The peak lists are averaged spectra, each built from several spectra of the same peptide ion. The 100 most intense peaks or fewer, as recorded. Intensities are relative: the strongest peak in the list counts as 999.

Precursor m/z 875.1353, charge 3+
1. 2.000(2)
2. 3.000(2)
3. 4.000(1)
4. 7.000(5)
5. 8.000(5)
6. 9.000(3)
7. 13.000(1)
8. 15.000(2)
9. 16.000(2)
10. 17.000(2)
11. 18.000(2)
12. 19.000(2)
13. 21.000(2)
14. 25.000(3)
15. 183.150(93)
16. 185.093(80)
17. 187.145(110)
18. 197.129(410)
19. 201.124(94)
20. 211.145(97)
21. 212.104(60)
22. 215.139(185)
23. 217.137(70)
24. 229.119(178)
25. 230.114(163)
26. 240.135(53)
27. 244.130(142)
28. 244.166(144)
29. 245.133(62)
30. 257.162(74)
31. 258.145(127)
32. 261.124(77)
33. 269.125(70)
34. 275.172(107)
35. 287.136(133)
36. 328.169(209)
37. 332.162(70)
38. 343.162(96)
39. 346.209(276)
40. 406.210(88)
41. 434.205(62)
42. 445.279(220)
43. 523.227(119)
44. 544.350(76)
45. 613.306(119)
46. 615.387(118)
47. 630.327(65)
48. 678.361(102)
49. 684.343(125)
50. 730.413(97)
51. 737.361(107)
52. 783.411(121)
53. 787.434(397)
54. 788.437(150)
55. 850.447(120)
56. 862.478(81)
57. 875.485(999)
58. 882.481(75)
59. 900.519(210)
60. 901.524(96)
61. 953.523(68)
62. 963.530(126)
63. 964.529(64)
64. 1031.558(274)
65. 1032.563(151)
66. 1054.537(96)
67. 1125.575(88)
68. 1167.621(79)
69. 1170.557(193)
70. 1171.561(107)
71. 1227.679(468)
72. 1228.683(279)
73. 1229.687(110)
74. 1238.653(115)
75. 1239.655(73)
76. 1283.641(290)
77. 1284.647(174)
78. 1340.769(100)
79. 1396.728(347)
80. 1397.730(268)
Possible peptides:
1. SAAGFTLAGADHAIIPVMLGDAVVAQK (99%)
Modified residues: none
Elemental formula: C117H191N31O35S
Source protein: 2-amino-3-ketobutyrate coenzyme A ligase (kbl, P0AB77)
Protein positions: 314-340
Peak identities:
internal IP-CO: 183.150
internal TL-CO: 187.145
internal PV: 197.129
internal IP: 211.145
b3-H2O: 212.104
internal TL: 215.139
internal ML-CO: 217.137
b3: 230.114
internal ML: 245.133
y2-H2O: 257.162
y2-NH3: 258.145
b4-H2O: 269.125
y2: 275.172
b4: 287.136
internal PVM: 328.169
internal GDAV: 343.162
y3: 346.209
a5: 406.210
b5: 434.205
y4: 445.279
y5: 544.350
internal PVMLGD: 613.306
y6: 615.387
b7-H2O: 630.327
y7: 730.413
y8: 787.434
y8 13C: 788.437
y9: 900.519
y9 13C: 901.524
y10: 1031.558
y10 13C: 1032.563
b13: 1170.557
b13 13C: 1171.561
y12: 1227.679
y12 13C: 1228.683
y12 13C2: 1229.687
b14: 1283.641
b14 13C: 1284.647
y13: 1340.769
b15: 1396.728
b15 13C: 1397.730

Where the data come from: This one is from Escherichia coli. The data were collected using HCD fragmentation.